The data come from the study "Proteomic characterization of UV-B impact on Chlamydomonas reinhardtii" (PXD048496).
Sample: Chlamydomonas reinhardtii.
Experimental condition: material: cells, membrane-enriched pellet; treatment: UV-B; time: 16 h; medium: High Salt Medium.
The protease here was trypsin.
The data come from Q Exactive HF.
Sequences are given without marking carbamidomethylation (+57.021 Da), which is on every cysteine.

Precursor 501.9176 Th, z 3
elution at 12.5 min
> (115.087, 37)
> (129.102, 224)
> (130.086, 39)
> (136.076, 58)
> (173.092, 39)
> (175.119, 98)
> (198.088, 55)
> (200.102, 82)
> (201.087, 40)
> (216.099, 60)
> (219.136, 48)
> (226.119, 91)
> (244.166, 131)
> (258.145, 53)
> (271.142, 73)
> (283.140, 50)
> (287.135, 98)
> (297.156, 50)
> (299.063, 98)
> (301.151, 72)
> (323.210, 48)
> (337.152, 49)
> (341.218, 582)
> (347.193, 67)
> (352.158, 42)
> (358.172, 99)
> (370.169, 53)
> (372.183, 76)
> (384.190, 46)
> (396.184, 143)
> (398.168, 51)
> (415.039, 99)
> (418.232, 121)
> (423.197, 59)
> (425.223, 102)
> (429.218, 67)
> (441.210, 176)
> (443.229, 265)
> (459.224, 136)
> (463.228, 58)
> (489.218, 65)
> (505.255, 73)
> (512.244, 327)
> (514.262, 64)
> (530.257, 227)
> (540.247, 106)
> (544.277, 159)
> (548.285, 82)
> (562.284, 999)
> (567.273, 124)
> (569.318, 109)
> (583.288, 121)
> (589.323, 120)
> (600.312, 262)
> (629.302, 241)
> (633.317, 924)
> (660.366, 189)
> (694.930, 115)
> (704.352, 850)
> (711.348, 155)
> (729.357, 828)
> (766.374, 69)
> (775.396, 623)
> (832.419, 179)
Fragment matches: {"347.193": "y3 +AEK", "418.232": "y4 +A", "505.255": "y5 +S", "562.284": "y6 +G", "633.317": "y7 +A", "704.352": "y8 +A", "775.396": "y9 +A", "216.099": "b3 +ASG", "287.135": "b4 +A", "358.172": "b5 +A", "459.224": "b6 +T", "530.257": "b7 +A", "729.357": "b9 +AQ", "129.102": "y1-H2O", "130.086": "y1-NH3", "258.145": "y2-H2O", "544.277": "y6-H2O", "443.229": "y10-H2O++", "514.262": "y12-H2O++", "600.312": "y14-H2O++", "198.088": "b3-H2O", "441.210": "b6-H2O", "512.244": "b7-H2O", "583.288": "b8-H2O", "711.348": "b9-H2O", "173.092": "AT internal", "200.102": "AQ internal", "201.087": "AE internal", "271.142": "AAQ internal", "301.151": "GAAT internal"}
Putative IDs:
#1 ASGAATAAQAAAGSAAEK 0.99
Modifications: none | Elemental formula: C60H102N20O25 | Precursor mass error: -1.0 ppm | Share of listed intensity explained: 67% | Bond coverage: 12 of 17 | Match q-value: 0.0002 | Species: Chlamydomonas reinhardtii | Precursor neutral mass: 1502.731 Da | Order taken from the database: A1-G3, A8-Q9, A16-K18